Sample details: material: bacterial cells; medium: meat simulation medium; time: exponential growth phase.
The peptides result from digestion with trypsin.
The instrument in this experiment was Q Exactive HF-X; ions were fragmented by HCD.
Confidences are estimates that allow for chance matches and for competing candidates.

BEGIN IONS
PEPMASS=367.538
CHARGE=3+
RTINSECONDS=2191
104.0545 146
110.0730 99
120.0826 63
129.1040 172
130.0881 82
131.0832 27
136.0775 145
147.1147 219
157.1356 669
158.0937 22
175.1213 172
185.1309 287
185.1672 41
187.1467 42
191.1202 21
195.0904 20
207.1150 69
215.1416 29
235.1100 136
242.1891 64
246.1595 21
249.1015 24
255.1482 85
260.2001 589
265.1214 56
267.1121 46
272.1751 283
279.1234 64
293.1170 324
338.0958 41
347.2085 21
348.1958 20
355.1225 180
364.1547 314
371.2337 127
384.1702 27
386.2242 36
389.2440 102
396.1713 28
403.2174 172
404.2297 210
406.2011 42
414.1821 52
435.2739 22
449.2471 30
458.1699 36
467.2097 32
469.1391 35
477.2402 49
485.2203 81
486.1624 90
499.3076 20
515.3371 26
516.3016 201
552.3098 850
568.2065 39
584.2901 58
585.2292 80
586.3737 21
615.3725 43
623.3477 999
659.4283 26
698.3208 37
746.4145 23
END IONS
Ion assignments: {"y1 +R": 175.1213, "y2 +A": 246.1595, "y3 +T": 347.2085, "y4 +G": 404.2297, "b2 +EH": 267.1121, "b3 +F": 414.1821, "b4 +A": 485.2203, "b5 +V": 584.2901, "y1-NH3": 158.0937, "y5-H2O": 499.3076, "b2-H2O": 249.1015, "b3-H2O": 396.1713, "b4-H2O": 467.2097, "imm(H)": 110.0730, "imm(F)": 120.0826}
Leading candidate: EHFAVIGTAR
How sure: 0.90
Formula: C49H77N15O14; Calculated monoisotopic mass: 1099.5774 Da; Backbone bonds with an ion: 8 of 9; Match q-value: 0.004; Observed mass: 1099.592 Da; Residues the ladder does not order: E1-H2
Apparently also in the isolation window: C[Carbamidomethyl]GHMVLMPR (3+, m/z 367.52): y2 272.1751, b3 355.1225, y3 403.2174, b4 486.1624, y4 516.3016, y5 615.3725, b6 698.3208, y6 746.4145